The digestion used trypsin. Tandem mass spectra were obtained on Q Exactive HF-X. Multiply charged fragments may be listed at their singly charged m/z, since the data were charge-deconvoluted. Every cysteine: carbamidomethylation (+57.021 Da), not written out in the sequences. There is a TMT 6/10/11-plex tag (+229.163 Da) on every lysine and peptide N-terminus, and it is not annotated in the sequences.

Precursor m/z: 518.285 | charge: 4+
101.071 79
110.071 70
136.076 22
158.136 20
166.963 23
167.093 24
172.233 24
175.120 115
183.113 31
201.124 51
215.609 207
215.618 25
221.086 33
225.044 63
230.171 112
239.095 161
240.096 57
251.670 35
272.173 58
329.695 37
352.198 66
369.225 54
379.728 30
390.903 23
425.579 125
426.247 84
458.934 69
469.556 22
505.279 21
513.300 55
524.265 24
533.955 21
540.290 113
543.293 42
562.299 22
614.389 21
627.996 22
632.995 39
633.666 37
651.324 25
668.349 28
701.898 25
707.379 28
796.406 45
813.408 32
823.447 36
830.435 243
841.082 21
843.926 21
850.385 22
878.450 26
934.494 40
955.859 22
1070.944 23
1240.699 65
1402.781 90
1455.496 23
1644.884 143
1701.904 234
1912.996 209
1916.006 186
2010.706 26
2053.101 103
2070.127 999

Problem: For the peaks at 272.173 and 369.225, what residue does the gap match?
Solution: Gap of 97.052 observed, consistent with residue mass 97.053 for proline (P).

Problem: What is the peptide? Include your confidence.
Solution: RGSQGDSKQQNGPPR
Estimated probability: 99%

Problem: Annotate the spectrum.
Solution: 2070.127 (parent) | 830.435 (b6) | 1701.904 (b12) | 1644.884 (b11) | 425.579 (b8^3) | 175.120 (y1) | 540.290 (y5) | 230.171 (whole tag) | 1402.781 (b9) | 426.247 (y4) | 101.071 (imm. Q) | 352.198 (y3-NH3) | 1240.699 (y9) | 272.173 (y2) | 513.300 (b3-NH3) | 369.225 (y3) | 796.406 (y7) | 329.695 (b4^2) | 813.408 (b6-NH3) | 668.349 (y6) | 701.898 (b9^2) | 651.324 (y6-NH3)

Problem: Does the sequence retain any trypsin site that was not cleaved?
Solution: 2, after R1 and K8.

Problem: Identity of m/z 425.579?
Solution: m/z 425.579: b8^3, the first 8 residues (RGSQGDSK), charge 3+.

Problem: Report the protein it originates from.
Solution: PDZ and LIM domain protein 5 (PDLIM5, Q96HC4), residues 226 to 240.